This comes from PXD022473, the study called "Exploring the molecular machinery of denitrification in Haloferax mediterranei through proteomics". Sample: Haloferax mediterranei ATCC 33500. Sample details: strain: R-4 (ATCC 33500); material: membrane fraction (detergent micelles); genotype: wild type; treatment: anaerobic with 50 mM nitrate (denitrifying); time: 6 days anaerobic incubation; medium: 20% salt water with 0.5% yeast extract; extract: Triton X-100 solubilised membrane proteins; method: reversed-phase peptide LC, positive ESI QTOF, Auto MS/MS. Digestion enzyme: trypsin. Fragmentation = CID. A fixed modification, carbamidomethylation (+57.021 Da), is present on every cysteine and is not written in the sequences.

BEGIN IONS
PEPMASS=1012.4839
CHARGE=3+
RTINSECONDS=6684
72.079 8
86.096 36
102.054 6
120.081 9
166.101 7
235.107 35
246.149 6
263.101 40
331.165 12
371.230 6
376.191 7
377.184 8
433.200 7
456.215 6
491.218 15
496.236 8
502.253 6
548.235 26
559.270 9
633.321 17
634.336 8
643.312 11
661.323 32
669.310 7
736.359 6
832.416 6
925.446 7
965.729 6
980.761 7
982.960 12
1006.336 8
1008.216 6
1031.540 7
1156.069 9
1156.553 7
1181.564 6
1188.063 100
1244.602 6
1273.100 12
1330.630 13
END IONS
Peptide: DFLDGLPEALEEYHDM(ox)ITSNEILQAR (90%)
Mods: oxidation on M16
Elemental formula: C132H203N33O47S
Calculated mass: 3034.4230 Da
Error: +2.3 ppm
Bonds covered: 7 of 25
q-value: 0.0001
From protein: NADH dehydrogenase, subunit CD (Ubiquinone) (nuoCD, I3R386)
Taxon: Haloferax mediterranei
Neutral mass: 3034.430 Da
Order not fixed by the main ion series: D1-F2, P7-L10, E11-I17, T18-R26
Fragment matches: imm(L/I) = 86.096 | imm(E) = 102.054 | imm(F) = 120.081 | a2 = 235.107 | b2 = 263.101 | b3 = 376.191 | b4 = 491.218 | b5 = 548.235 | a6 = 633.321 | b6-H2O = 643.312 | b6 = 661.323 | int(PEALEE) = 669.310 | y16++ = 982.960 | y9 = 1031.540 | y20-CH4SO++ = 1156.069 | y20++ = 1188.063 | y21++ = 1244.602 | y22++ = 1273.100 | y23++ = 1330.630